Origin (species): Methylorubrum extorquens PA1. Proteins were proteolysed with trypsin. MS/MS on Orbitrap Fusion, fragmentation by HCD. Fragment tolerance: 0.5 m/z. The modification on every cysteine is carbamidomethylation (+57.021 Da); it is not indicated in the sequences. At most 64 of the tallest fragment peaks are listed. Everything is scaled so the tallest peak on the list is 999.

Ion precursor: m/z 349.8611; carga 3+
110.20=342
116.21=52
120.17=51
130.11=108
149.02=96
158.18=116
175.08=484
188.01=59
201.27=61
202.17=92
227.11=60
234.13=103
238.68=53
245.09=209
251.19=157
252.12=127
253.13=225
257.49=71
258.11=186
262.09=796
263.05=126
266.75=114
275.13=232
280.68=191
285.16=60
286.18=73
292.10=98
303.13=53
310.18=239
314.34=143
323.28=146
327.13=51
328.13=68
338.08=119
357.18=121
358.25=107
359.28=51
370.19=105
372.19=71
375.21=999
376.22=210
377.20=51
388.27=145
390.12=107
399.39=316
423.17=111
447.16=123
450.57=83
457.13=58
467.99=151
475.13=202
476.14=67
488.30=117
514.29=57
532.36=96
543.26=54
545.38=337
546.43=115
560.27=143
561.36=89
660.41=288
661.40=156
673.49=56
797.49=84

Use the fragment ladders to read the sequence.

Since the precursor at m/z 349.8611 has charge 3+, its neutral mass is 1046.561 Da.

The y series is read from the C-terminus and starts from water plus a proton (19.018):
y1 175.08: +156.06 = R
y2 262.09: +87.01 = S
y3 375.21: +113.12 = L/I
y4 488.30: +113.09 = L/I
y5 545.38: +57.08 = G
y6 660.41: +115.03 = D
y7 797.49: +137.08 = H
Step from the final y ion to the whole peptide (MH+): 250.08 = a gap that fits H + L/I, or S + Y (order open)

b ladder, starting at 1.007 for a proton, read from the N-terminus:
b2 251.19: +250.18 = a gap that fits H + L/I, or S + Y (order open)
b3 388.27: +137.08 = H
b5 560.27: +172.00 = a gap that fits A + T, or D + G (order open)
b6 673.49: +113.22 = L/I
(MH+ - H2O) less the final b ion: 356.07 = residues left unassigned

Result: [250.18]HDGLLSR, incomplete where a mass is shown. L is written for L/I.

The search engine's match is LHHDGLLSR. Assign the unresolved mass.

The gap of 250.18 is LH, calculated 250.143.
Whole peptide: calculated 1046.562 Da, measured 1046.561.

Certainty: 0.99
Marked peaks:
m/z 110.20: Imm-H
m/z 175.08: y1
m/z 245.09: y4++ or y2-NH3
m/z 251.19: b2
m/z 262.09: y2
m/z 280.68: b5++
m/z 370.19: b3-H2O
m/z 375.21: y3
m/z 376.22: y3 isotope
m/z 388.27: b3
m/z 399.39: y7++
m/z 467.99: y8++
m/z 488.30: y4
m/z 545.38: y5
m/z 546.43: y5 isotope
m/z 560.27: b5
m/z 660.41: y6
m/z 661.40: y6 isotope
m/z 673.49: b6
m/z 797.49: y7